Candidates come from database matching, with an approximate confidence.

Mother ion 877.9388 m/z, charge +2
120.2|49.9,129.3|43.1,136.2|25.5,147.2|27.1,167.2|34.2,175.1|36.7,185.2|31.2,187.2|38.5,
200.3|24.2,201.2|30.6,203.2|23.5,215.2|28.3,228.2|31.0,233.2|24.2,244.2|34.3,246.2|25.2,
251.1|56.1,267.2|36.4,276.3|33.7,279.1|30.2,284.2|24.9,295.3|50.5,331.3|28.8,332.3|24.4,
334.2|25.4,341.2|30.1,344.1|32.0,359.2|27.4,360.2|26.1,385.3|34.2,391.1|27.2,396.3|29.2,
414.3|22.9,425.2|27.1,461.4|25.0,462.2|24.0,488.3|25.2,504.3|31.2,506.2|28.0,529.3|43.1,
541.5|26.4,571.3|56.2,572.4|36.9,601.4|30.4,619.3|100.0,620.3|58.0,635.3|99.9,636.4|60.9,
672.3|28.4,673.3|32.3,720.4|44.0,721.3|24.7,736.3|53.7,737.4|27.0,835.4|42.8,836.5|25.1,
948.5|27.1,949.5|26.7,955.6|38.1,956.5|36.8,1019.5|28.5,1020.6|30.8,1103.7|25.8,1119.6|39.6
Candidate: MFTGSIVALVTPM(ox)DEK
Probability correct: 0.99
Next best: n/a
Formula: C77H127N17O25S2
Error: +0.0 ppm
Share of listed intensity explained: 29%
Bond coverage: 9 of 15
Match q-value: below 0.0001
Observed mass: 1753.863 Da
Order taken from the database: M1-F2, T3-V7, P12-M13
Peak annotations: 120.2 [immonium F], 147.2 [y1], 251.1 [a2], 276.3 [y2], 279.1 [b2], 391.1 [y3], 506.2 [b5-H2O], 619.3 [b6-H2O], 635.3 [y5], 736.3 [y6], 737.4 [y6 13C], 835.4 [y7], 836.5 [y7 13C], 948.5 [y8], 1019.5 [y9]

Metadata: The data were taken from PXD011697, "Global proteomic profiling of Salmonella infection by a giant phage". Biological source: Salmonella phage SPN3US. Experimental condition: material: cells; medium: M9CA medium with glucose. The proteins were cleaved with trypsin. Spectra from Orbitrap Fusion Lumos. Fragment masses are of low resolution, good to about 0.5 m/z.